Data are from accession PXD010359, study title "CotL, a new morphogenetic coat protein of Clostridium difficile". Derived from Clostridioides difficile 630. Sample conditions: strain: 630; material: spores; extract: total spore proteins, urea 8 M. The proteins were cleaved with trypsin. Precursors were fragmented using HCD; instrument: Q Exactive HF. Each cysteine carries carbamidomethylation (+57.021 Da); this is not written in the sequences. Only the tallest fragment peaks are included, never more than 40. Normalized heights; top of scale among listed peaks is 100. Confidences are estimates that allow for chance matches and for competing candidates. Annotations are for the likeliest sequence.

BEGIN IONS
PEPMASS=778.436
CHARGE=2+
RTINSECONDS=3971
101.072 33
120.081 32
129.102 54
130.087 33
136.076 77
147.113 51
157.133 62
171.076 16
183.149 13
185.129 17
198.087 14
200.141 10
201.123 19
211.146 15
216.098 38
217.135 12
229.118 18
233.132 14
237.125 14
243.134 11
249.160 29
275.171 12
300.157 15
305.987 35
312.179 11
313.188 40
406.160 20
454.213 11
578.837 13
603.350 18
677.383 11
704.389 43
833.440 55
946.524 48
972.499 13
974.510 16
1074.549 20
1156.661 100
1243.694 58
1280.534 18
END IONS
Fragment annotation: 1156.661 y11+, 157.133 a2+, 1243.694 y12+, 833.440 y8+, 129.102 y1-H2O+, 147.113 y1+, 946.524 y9+, 313.188 b3+, 216.098 int. QS, 130.087 y1-NH3+, 101.072 immonium Q, 201.123 y2-NH3+, 603.350 y6+, 185.129 b2+, 211.146 int. PL, 198.087 int. QS-H2O, 578.837 y11++, 183.149 int. PL-CO, 275.171 y3+, 243.134 int. LE, 200.141 y2-H2O+
Suggested sequence: AIQSPLLETSIQGAK - 99%
Formula: C68H118N18O23; Calculated mass: 1554.8617 Da; Bond coverage: 8 of 14; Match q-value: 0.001; Protein: Cell division protein FtsZ (ftsZ, Q182X9); Protein's organism: Clostridioides difficile; Measured neutral mass: 1554.857 Da; Order taken from the database: A1-I2, P5-L6, E8-T9, S10-Q12, G13-A14